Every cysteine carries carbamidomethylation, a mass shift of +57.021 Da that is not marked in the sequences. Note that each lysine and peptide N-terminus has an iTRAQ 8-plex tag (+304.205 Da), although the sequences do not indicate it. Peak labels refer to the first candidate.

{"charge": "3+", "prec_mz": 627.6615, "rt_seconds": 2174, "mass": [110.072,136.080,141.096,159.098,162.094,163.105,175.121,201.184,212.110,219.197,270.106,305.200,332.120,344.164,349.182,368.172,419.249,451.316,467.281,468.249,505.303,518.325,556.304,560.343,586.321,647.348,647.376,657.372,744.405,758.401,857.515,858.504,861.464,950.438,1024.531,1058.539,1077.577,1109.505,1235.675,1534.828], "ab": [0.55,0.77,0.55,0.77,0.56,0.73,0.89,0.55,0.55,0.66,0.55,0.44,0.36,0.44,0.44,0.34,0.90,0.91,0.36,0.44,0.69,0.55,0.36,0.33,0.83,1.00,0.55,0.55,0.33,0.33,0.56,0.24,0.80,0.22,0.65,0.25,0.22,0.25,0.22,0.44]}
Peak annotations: 175.121 -> y1 +R, 586.321 -> y6, 657.372 -> y7 +A, 861.464 -> y9 +GF, 1024.531 -> y10 +Y, 419.249 -> b1 +N, 518.325 -> b2 +V, 647.376 -> b3 +E, 744.405 -> b4 +P, 857.515 -> b5 +I, 1077.577 -> b7 +YG
Peptide: NVEPIYGFASGGPLR (high, 99%)
Mods: only the fixed ones
Elemental formula: C79[13C]7H133N22[15N]O24
Calculated monoisotopic mass: 1880.0099 Da
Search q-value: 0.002
Precursor neutral mass: 1879.963 Da
Order not fixed by the main ion series: S10-L14

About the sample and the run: The sample originates from Arachis hypogaea. Recorded for this sample: run type: fraction series; material: shell; extract: high-pH reversed-phase peptide fraction; itraq channels: mixed treatment conditions. Proteins were proteolysed with trypsin. Spectrometer: TripleTOF 5600.